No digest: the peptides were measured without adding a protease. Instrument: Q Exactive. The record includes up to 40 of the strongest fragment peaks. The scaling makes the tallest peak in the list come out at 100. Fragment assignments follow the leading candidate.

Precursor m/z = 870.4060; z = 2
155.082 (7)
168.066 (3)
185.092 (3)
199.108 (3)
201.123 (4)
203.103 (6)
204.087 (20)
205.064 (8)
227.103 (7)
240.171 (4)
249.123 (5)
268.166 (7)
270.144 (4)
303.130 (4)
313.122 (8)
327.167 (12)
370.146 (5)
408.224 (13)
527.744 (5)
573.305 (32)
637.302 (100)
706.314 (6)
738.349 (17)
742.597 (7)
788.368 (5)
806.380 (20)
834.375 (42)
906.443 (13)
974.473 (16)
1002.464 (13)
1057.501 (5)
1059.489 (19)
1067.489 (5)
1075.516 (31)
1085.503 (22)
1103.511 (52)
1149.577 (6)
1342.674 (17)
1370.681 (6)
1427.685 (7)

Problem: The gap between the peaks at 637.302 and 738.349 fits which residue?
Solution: The gap amounts to 101.047; the matching residue is threonine (T) at residue mass 101.048.

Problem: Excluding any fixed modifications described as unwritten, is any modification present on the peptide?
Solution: Yes, the peptide carries oxidation on M14.

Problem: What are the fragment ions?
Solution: {"313.122": "y2 +M[+15.9949]F", "370.146": "y3 +G", "637.302": "y6 +PGL", "738.349": "y7 +T", "906.443": "y9 +PA", "806.380": "y14²⁺", "706.314": "b5", "834.375": "b6 +Q", "1002.464": "b8 +PA", "1103.511": "b9 +T", "1370.681": "b12 +PGL", "1427.685": "b13 +G", "249.123": "y2-CH4SO", "573.305": "y6-CH4SO", "1085.503": "b9-H2O", "974.473": "a8", "1075.516": "a9", "1342.674": "a12", "155.082": "internal-PG", "199.108": "internal-TP", "205.064": "internal-GM[+15.9949]", "268.166": "internal-PGL", "270.144": "internal-PAT", "327.167": "internal-ATPG"}

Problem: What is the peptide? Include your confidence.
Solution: QREEYQPATPGLGM[+15.9949]F
Estimated confidence: secure

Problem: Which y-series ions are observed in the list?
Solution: y2, y3, y6, y7, y9 and y14.

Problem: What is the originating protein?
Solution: Transmembrane emp24 domain-containing protein 9 (Tmed9, Q99KF1, Mus musculus), residues 72 to 86.

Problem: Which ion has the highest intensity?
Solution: For m/z 637.302, the assignment is y6: the last 6 residues (PGLGMF), charge 1+.